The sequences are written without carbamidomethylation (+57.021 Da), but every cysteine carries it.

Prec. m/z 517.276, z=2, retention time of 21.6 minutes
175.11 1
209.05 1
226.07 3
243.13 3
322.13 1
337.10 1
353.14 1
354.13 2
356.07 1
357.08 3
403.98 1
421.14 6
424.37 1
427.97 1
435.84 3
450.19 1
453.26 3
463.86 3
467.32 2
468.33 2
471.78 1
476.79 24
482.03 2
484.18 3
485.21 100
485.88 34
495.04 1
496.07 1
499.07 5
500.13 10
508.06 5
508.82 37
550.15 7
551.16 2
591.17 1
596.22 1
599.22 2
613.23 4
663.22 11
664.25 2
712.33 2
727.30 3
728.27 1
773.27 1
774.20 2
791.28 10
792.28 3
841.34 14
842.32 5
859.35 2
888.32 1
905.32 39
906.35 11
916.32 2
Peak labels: 421.14 = y3 | 550.15 = y4 | 663.22 = y5 | 791.28 = y6 | 905.32 = y7 | 453.26 = y7(2+) | 243.13 = b2 | 484.18 = b4 | 613.23 = b5 | 226.07 = b2-NH3 | 354.13 = b3-NH3 | 841.34 = b7-H2O | 551.16 = y4+i | 664.25 = y5+i | 792.28 = y6+i | 906.35 = y7+i
Best match: KNQLEVM[Oxidation]R
Confidence in the match: confident
Competing matches: none
Modifications: oxidation on M7
Chemical formula: C42H76N14O14S
Bonds covered: 5 of 7
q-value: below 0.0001
Protein match: Malate synthase A (aceB, P08997)
Taxon: Escherichia coli

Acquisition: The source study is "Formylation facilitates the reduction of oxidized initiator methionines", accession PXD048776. Species of origin: Escherichia coli. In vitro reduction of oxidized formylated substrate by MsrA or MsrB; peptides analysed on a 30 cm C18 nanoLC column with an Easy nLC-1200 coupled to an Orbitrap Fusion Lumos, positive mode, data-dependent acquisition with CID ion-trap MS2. Recorded for this sample: method: C18 nanoLC, Orbitrap Fusion Lumos, positive mode, DDA CID. Protease: trypsin. Fragmentation = CID. Fragments were measured at unit resolution, so match them within 0.5 m/z.